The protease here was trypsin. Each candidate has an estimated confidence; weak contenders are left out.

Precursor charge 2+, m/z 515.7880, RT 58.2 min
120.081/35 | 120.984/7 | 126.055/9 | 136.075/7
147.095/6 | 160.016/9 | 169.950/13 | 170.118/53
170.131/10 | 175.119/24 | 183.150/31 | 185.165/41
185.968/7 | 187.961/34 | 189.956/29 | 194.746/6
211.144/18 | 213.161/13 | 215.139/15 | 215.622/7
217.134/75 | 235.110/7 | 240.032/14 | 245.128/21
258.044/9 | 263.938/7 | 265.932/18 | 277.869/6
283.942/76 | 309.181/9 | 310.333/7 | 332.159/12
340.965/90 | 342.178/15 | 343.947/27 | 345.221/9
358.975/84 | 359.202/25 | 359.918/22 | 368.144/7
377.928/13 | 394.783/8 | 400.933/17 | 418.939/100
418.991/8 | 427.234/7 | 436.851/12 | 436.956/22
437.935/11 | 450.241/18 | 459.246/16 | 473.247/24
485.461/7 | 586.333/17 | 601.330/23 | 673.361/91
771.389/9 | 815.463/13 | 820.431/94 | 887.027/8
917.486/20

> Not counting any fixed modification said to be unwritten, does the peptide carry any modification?
Nope.

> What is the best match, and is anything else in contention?
1. LPFSINPSR | high

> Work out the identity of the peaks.
175.119 (y1 +R), 359.202 (y3 +PS), 473.247 (y4 +N), 586.333 (y5 +I), 673.361 (y6 +S), 820.431 (y7 +F), 917.486 (y8 +P), 459.246 (y8(2+)), 211.144 (b2 +LP), 245.128 (y2-17), 342.178 (y3-17), 450.241 (y8-18(2+)), 427.234 (b4-18), 183.150 (a2), 332.159 (PFS internal), 120.081 (immonium F)

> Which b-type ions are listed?
b2.